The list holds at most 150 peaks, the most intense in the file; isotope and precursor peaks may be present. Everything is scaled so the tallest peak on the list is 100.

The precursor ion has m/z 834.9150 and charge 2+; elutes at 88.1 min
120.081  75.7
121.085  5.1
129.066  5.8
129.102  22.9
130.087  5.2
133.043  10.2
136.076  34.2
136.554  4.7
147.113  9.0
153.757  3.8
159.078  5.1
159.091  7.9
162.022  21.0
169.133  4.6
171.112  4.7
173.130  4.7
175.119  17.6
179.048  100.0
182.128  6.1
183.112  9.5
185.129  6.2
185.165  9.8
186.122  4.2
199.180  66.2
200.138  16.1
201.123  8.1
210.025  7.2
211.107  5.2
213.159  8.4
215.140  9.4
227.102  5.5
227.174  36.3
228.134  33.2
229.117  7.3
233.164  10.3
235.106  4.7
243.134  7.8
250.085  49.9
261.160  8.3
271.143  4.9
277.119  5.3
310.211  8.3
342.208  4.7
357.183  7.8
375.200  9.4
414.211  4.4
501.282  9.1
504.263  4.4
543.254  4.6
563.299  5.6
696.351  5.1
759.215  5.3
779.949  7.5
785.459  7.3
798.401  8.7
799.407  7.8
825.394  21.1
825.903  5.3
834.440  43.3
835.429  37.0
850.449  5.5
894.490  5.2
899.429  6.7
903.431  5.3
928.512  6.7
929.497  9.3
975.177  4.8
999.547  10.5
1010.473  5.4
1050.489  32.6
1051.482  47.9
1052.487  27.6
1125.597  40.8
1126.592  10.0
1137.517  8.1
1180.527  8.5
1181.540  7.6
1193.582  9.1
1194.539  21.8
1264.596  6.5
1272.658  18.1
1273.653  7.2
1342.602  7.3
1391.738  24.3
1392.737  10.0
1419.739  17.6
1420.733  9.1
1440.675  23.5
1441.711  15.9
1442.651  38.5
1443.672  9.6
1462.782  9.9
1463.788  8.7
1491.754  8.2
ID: IITFGPRPQDFFAC(cam), 99%
Formula: C78H113N19O20S; Theoretical neutral mass: 1667.8130 Da; Explained intensity: 42%; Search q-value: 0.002; Neutral mass: 1667.815 Da
Marked peaks: 179.048 y1; 250.085 y2; 1137.517 y9; 1194.539 y10; 1442.651 y12; 227.174 b2; 785.459 b7; 1125.597 b10; 563.299 b10++; 1272.658 b11; 1419.739 b12; 310.211 b3-H2O; 199.180 a2; 1391.738 a12; 215.140 int. IT; 120.081 immonium F; 133.043 immonium C(cam); 121.085 immonium F M+1; 1126.592 b10 M+1; 1273.653 b11 M+1; 1392.737 a12 M+1; 1420.733 b12 M+1

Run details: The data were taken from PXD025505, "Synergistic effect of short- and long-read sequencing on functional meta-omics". Conditions of this sample: organism: human gut metagenome; material: feces; clinical group: healthy; extract: protein fraction from sequential DNA/RNA/protein extraction, in-gel tryptic digest. Protein digestion was performed with trypsin. MS instrument: Q Exactive HF.